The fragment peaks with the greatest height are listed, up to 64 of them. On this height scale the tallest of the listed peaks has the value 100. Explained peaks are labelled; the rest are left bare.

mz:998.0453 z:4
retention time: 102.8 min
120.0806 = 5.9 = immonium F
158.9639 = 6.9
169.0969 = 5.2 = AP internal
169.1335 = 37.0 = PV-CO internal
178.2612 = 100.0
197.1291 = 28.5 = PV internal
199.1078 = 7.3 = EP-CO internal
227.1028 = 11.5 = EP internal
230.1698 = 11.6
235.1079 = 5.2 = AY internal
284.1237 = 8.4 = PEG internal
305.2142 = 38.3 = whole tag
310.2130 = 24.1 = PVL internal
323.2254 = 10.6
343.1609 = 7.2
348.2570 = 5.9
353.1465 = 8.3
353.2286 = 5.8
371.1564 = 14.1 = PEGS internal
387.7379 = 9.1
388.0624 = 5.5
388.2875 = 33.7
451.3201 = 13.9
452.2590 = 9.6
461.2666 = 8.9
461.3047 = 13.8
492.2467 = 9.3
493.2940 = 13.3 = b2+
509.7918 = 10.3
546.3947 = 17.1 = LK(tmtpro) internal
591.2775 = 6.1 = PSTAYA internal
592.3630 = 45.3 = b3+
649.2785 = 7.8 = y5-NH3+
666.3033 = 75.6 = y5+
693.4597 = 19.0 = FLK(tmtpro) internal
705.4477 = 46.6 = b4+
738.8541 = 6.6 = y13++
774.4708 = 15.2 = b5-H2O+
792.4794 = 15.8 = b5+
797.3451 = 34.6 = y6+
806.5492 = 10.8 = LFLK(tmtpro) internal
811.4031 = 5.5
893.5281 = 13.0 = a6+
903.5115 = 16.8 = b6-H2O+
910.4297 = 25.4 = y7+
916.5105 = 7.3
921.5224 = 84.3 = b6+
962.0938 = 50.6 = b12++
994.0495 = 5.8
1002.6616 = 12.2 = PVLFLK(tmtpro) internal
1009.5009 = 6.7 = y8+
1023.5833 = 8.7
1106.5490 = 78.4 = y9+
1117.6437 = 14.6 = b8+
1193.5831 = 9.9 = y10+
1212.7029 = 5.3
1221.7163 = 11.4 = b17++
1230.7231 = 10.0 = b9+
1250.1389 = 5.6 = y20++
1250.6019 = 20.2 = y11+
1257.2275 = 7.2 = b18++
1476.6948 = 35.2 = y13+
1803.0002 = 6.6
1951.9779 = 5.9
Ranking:
* (tmtpro)-STVLSEPVLFLK(tmtpro)PSTAYAPEGSPVLMPAYC(cam)R, probability 0.99
PTMs: a TMTpro tag on the N-terminus, a TMTpro tag on K12 and carbamidomethylation on C30; Formula: C170[13C]14H292N38[15N]4O51S2; Precursor error: +4.6 ppm; Backbone bonds with an ion: 18 of 30; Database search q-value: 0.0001; Protein match: Oxaloacetate tautomerase FAHD1, mitochondrial (Fahd1, Q8R0F8); Protein positions: 33-63; Taxon: Mus musculus; Precursor neutral mass: 3988.152 Da; Residues the ladder does not order: S1-T2, P7-V8, F10-L11, P13-Y17, P19-E20, P27-R31

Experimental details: This one is from Mus musculus. Experimental condition: material: heart. Enzyme: trypsin. The peptide ions were fragmented by HCD; the mass spectrometer was Orbitrap Fusion Lumos.